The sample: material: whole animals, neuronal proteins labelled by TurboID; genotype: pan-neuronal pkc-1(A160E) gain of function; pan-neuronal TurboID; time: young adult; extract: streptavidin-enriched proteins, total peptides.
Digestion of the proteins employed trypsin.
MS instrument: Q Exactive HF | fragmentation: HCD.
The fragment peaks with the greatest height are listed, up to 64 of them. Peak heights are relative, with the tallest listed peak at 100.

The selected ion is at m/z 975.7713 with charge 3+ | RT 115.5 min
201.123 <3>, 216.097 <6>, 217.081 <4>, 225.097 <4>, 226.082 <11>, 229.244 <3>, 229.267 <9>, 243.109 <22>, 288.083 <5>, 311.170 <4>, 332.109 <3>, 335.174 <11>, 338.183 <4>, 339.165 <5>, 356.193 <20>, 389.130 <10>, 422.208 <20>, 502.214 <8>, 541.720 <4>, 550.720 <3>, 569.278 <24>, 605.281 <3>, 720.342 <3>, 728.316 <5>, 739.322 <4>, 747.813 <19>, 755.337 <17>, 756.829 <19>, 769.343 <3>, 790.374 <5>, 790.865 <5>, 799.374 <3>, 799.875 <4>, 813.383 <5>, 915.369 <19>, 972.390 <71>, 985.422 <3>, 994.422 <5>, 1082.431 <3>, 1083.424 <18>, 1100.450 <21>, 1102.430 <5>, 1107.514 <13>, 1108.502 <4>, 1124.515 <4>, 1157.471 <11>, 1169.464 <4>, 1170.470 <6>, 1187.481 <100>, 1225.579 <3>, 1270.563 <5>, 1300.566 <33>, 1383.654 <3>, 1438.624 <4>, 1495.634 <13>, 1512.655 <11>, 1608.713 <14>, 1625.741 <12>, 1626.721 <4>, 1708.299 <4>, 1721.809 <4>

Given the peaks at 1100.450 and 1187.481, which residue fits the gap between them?
Observed 87.031, residue mass 87.032, matched to serine (S).

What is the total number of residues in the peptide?
Residues: 26.

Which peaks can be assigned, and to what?
y3 335.174, y4 422.208, y5 569.278, y7 755.337, y8 915.369, y9 972.390, y10 1100.450, y11 1187.481, y12 1300.566, b2 243.109, b3 356.193, b10 1225.579, b12(2+) 728.316, b13 1512.655, b13(2+) 756.829, b14 1625.741, y10-H2O 1082.431, y10-NH3 1083.424, y10-H2O(2+) 541.720, y11-H2O 1169.464, b2-H2O 225.097, b2-NH3 226.082, b3-H2O 338.183, b3-NH3 339.165, b6-NH3 720.342, b8-NH3 994.422, b9-NH3 1107.514, b13-NH3 1495.634, b14-NH3 1608.713, b15-NH3 1721.809, IS internal 201.123, SQ internal 216.097, TD internal 217.081, DDG internal 288.083, TDD internal 332.109, TDDG internal 389.130, PFHNC[Carbamidomethyl]I internal 769.343, y11-H2O 13C 1170.470

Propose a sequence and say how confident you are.
QNLPFHNC[Carbamidomethyl]ITDDGLISQGC[Carbamidomethyl]GEFSGMK
Reliability: very strong

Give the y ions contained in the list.
y3, y4, y5, y7, y8, y9, y10, y11 and y12.

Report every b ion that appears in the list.
b2, b3, b10, b12, b13 and b14.

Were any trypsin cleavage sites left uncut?
Missed cleavages: none.